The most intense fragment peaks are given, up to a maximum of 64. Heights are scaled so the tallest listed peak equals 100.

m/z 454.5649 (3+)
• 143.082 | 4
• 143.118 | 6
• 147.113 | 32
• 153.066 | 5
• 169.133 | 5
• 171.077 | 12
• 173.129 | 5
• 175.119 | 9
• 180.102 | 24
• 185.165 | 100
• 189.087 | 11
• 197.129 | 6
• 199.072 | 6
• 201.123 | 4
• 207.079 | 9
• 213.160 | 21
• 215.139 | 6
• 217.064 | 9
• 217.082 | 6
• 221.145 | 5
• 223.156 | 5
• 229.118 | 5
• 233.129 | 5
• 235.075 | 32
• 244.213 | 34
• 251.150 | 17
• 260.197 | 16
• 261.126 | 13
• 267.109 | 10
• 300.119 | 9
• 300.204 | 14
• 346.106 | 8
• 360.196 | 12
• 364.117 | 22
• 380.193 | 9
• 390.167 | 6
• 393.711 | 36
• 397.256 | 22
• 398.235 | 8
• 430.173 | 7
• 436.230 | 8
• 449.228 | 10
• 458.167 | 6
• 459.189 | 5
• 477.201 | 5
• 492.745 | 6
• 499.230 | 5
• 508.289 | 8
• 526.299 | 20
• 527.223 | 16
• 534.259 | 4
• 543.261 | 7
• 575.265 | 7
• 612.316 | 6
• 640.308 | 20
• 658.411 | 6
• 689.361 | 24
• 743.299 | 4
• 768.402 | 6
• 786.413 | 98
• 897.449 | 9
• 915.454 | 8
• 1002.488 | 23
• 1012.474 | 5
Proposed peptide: VIM[+15.9949]SEPYEHLK
Confidence in the match: 99%
Formula: C61H96N14O19S | Monoisotopic mass: 1360.6697 Da | Precursor mass error: +2.3 ppm | Explained intensity: 75% | Bonds covered: 9 of 10 | Taxon: Entamoeba histolytica | Precursor neutral mass: 1360.673 Da | Residues the ladder does not order: V1-I2
Interpreted peaks: 147.113 = y1; 185.165 = a2; 189.087 = internal SE-28; 199.072 = internal SE-18; 207.079 = internal M[+15.9949]S-28; 213.160 = b2; 217.064 = internal M[+15.9949]S-18; 217.082 = internal SE; 223.156 = internal HL-28; 235.075 = internal M[+15.9949]S; 251.150 = internal HL; 260.197 = y2; 261.126 = internal IM[+15.9949]; 267.109 = internal EH; 346.106 = internal M[+15.9949]SE-18; 360.196 = b3; 364.117 = internal M[+15.9949]SE; 380.193 = internal EHL; 390.167 = internal EPY; 393.711 = y6(2+); 397.256 = y3; 430.173 = internal YEH; 449.228 = y7-18(2+); 477.201 = internal IM[+15.9949]SE; 492.745 = y8-18(2+); 508.289 = y4-18; 526.299 = y4; 527.223 = internal PYEH; 575.265 = y9(2+); 640.308 = internal PYEHL; 689.361 = y5; 768.402 = y6-18; 786.413 = y6; 897.449 = y7-18; 915.454 = y7; 1002.488 = y8

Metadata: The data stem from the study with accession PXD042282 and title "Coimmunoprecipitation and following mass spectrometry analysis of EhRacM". This sample is of Entamoeba histolytica HM-1:IMSS origin. Recorded for this sample: strain: HM-1:IMSS; material: trophozoites; genotype: HA-EhRacM overexpression; treatment: DSP crosslinking; medium: BIS medium; extract: anti-HA co-immunoprecipitation eluate. Proteins were subjected to digestion with trypsin. Spectrometer: Orbitrap Fusion Lumos.